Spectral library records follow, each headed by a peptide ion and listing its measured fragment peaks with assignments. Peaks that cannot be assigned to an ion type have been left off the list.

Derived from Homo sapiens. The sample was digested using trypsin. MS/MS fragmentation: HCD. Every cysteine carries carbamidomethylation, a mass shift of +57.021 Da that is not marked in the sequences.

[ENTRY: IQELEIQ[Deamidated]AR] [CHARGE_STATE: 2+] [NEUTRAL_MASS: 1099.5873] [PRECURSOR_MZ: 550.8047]
ProductMz,Rel. Int.,label
175.119,21,y1
242.150,23,b2
343.198,22,a3
353.182,19,b3-H2O
365.708,34,y6++
371.193,392,b3
456.282,95,a4
484.277,43,b4
599.315,37,y5-H2O
600.299,124,y5-NH3
617.325,1000,y5
712.398,25,y6-H2O
713.383,109,y6-NH3
730.409,496,y6
841.441,241,y7-H2O
Reliability: probable